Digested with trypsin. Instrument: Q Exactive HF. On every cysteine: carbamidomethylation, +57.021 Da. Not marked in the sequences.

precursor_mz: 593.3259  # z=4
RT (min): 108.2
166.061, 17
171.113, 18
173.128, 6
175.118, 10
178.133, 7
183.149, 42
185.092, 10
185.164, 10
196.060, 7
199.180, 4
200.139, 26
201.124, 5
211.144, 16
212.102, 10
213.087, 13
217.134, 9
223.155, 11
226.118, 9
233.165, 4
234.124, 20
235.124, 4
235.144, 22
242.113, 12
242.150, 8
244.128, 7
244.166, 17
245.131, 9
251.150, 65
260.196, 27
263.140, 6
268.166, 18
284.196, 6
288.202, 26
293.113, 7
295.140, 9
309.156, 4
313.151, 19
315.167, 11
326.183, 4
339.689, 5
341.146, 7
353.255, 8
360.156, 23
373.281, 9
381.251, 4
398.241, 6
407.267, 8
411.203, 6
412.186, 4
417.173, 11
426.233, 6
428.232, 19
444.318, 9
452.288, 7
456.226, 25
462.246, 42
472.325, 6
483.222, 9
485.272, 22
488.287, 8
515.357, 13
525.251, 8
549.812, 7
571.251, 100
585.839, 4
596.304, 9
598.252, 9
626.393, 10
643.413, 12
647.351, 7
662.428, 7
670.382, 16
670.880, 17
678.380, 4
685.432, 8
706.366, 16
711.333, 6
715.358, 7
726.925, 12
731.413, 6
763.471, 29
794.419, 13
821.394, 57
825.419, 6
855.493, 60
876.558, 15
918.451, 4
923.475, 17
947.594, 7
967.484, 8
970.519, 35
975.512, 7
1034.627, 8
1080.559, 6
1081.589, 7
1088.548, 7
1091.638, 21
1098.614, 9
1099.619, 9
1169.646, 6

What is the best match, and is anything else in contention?
LHPGGPFDPLGLAKDPDQAALLK, 99%

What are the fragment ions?
int(PGGPFD)	571.251
b2	251.150
y8	855.493
b8	821.394
b5	462.246
y9	970.519
y2	260.196
int(PGGPF)	456.226
int(PFD)	360.156
int(PLG)	268.166
y13^2 iso1	670.880
y13^2	670.382
b7	706.366
y5	515.357
y6	643.413
y14^2	726.925
a2	223.155
int(GPFD)	417.173
int(AKD)	315.167
int(PGG)	212.102
int(PDQAA)	483.222
y3	373.281
y4	444.318
int(PDQAAL)	596.304
y10 iso1	1099.619
y10	1098.614
int(GLA)	242.150
b11	1088.548
int(PLGLA)	452.288
y10-17	1081.589
int(PDQ)	341.146
y10^2	549.812
int(LGL)	284.196
b8^2	411.203
y11	1169.646
int(PGGP)	309.156
int(PLGL)	381.251
b9	918.451

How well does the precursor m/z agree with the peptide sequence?
The calculated m/z equals 593.3259; accordingly, the error equals +0.1 ppm.

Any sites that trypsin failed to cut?
1, after K14.

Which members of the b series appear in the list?
b2, b5, b7, b8, b9 and b11.

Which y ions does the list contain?
y2, y3, y4, y5, y6, y8, y9, y10, y11, y13 and y14.